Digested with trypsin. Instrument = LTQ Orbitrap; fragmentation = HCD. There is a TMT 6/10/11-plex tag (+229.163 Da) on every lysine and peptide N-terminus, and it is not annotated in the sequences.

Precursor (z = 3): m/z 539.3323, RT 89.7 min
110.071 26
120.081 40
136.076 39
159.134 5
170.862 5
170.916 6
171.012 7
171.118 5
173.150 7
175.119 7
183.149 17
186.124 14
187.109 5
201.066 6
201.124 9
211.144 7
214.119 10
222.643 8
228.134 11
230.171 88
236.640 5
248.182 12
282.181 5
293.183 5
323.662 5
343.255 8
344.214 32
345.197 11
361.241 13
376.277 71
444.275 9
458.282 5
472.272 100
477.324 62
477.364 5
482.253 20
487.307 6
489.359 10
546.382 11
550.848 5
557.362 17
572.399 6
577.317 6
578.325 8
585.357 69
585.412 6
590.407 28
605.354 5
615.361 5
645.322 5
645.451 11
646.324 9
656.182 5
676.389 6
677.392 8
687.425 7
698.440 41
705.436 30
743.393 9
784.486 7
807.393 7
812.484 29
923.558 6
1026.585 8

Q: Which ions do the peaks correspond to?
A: 186.124 [NV-CO internal] | 214.119 [NV internal] | 228.134 [LN internal] | 230.171 [cleaved tag] | 344.214 [b1] | 376.277 [y1] | 444.275 [a2] | 472.272 [b2] | 477.324 [y2] | 557.362 [a3] | 572.399 [y3-H2O] | 585.357 [b3] | 590.407 [y3] | 687.425 [y4-H2O] | 698.440 [b4] | 705.436 [y4] | 784.486 [a5] | 812.484 [b5] | 1026.585 [b7]

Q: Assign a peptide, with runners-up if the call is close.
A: NQLLNVDLTK, confident

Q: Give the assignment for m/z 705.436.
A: That's y4 at m/z 705.436, in other words the last 4 residues (DLTK), charge 1+.

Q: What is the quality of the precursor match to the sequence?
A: The error is +2.5 ppm relative to the theoretical m/z of 539.3310.

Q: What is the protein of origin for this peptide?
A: Centrosomal protein of 83 kDa (CEP83, Q9Y592), residues 196 to 205.